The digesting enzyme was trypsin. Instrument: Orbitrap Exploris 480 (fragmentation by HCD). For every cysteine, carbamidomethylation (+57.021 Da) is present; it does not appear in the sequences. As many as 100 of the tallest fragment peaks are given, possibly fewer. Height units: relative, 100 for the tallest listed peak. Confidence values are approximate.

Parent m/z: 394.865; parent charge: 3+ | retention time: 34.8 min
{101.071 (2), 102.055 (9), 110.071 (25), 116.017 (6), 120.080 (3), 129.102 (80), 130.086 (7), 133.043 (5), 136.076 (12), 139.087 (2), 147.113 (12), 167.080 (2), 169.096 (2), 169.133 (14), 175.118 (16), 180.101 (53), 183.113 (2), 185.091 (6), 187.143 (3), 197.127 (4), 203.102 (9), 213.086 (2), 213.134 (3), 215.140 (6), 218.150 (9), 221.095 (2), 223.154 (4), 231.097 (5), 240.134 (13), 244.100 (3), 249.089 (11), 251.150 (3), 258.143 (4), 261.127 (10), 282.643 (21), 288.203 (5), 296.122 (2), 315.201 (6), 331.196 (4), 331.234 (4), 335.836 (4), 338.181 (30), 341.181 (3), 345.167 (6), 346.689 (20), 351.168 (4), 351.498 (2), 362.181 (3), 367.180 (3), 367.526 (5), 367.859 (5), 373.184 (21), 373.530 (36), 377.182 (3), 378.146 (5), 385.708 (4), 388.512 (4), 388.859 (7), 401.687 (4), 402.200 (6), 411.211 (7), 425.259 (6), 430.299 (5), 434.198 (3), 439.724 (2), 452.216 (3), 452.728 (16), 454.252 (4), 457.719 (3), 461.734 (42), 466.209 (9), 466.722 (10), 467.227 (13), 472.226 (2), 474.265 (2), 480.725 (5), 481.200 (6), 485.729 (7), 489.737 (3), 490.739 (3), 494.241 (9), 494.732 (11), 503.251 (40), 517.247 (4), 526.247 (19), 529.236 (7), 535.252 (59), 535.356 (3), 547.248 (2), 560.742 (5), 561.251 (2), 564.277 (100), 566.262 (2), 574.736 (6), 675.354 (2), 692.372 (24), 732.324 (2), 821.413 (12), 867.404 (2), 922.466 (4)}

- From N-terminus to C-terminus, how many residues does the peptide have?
  9 residues in total.

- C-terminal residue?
  R, that is, arginine.

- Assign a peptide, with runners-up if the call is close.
  LM[Oxidation]TEKPEYR, 0.99

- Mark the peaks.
  102.055 immonium E | 136.076 immonium Y | 175.118 y1 | 197.127 b2-CH4SO | 203.102 internal TE-CO | 213.086 internal TE-H2O | 221.095 internal M[Oxidation]T-CO | 231.097 internal TE | 240.134 internal EK-H2O | 249.089 internal M[Oxidation]T | 258.143 internal EK | 261.127 b2 | 282.643 y4²⁺ | 338.181 y2 | 346.689 y5²⁺ | 373.530 p-CH4SO³⁺ | 388.859 p-H2O³⁺ | 402.200 y6-H2O²⁺ | 411.211 y6²⁺ | 452.728 y7-H2O²⁺ | 461.734 y7²⁺ | 467.227 y3 | 503.251 y8-CH4SO²⁺ | 526.247 y8-H2O²⁺ | 535.252 y8²⁺ | 547.248 y4-NH3 | 564.277 y4 | 675.354 y5-NH3 | 692.372 y5 | 821.413 y6 | 922.466 y7

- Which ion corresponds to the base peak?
  mz=564.277; ion=y4; description=the last 4 residues (PEYR), charge 1+